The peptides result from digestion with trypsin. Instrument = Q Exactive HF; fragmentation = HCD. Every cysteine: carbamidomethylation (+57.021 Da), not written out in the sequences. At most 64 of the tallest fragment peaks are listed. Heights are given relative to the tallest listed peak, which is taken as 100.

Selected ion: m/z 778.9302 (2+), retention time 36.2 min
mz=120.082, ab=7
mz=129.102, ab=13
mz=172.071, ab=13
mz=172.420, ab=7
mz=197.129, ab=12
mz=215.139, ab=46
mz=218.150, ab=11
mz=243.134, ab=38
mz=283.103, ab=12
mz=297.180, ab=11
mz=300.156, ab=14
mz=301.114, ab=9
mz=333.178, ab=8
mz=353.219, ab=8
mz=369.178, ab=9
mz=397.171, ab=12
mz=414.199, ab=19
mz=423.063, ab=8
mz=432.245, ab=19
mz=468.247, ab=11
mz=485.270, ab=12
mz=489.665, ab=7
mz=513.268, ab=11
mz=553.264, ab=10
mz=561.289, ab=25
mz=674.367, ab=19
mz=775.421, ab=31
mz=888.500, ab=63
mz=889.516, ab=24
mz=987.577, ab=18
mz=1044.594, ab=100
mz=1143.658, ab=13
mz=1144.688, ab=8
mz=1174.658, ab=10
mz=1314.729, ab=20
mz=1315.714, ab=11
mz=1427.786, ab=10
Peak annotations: 218.150 is y2 | 333.178 is y3 | 432.245 is y4 | 561.289 is y5 | 674.367 is y6 | 775.421 is y7 | 888.500 is y8 | 987.577 is y9 | 1044.594 is y10 | 1143.658 is y11 | 1314.729 is y13 | 243.134 is b2 | 300.156 is b3 | 414.199 is b4 | 513.268 is b5 | 129.102 is y1-H2O | 397.171 is b4-NH3 | 553.264 is b6-NH3 | 215.139 is a2 | 485.270 is a5 | 172.071 is internal-GN | 283.103 is internal-EGN-H2O | 301.114 is internal-EGN
Interpretation: LEGNVGVLTIEVDAK [high, 99%]
Modifications: none
Chemical formula: C68H117N17O24
Intensity explained: 79%
Cleavages seen: 12 of 14
Neutral mass: 1555.846 Da
Order taken from the database: L1-E2, A14-K15